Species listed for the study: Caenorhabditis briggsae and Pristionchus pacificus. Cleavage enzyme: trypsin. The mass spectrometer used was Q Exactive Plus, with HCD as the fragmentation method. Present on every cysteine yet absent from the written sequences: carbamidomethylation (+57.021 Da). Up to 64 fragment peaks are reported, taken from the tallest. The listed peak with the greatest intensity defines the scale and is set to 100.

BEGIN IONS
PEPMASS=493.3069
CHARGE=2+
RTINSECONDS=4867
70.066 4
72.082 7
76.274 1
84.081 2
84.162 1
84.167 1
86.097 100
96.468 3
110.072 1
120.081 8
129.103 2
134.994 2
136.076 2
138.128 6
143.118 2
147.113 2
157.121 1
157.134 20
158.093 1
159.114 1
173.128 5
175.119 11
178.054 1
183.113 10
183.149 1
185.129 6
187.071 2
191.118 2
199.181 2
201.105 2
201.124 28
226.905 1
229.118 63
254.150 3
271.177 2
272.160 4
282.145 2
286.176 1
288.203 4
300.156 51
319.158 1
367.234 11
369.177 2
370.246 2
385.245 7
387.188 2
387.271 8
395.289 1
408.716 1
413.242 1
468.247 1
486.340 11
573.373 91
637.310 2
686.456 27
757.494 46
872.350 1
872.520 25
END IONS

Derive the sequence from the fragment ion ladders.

The precursor, m/z 493.3069 with charge state 2+, has neutral mass 984.599 Da.

y ladder as read from the C-terminus, with water plus a proton (19.018) as the base:
y1 175.119: +156.101 = R
y2 288.203: +113.084 = L/I
y3 387.271: +99.068 = V
y4 486.340: +99.069 = V
y5 573.373: +87.033 = S
y6 686.456: +113.083 = L/I
y7 757.494: +71.038 = A
y8 872.520: +115.026 = D
Spacing between the final y ion and MH+: 113.09 = L/I

The b ladder begins at 1.007 (a proton) and is read from the N-terminus:
b2 229.118: +228.111 = a mass that would fit D + L/I, or E + V, or M + P
b3 300.156: +71.038 = A
b4 413.242: +113.086 = L/I

The match is the peptide LDAISVVLR. Its calculated mass is 984.597 Da. Note that the steps do not separate L from I.

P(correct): 0.99
Labelled peaks: 86.097 imm L/I, 573.373 y5, 229.118 b2, 300.156 b3, 757.494 y7, 201.124 a2, 686.456 y6, 872.520 y8, 157.134 int AI-CO, 486.340 y4, 175.119 y1, 387.271 y3, 72.082 imm V, 385.245 a4, 185.129 int AI, 272.160 a3, 288.203 y2, 271.177 y2-NH3, 187.071 int DA, 370.246 y3-NH3, 282.145 b3-H2O, 387.188 int DAIS, 286.176 int SVV, 158.093 y1-NH3, 413.242 b4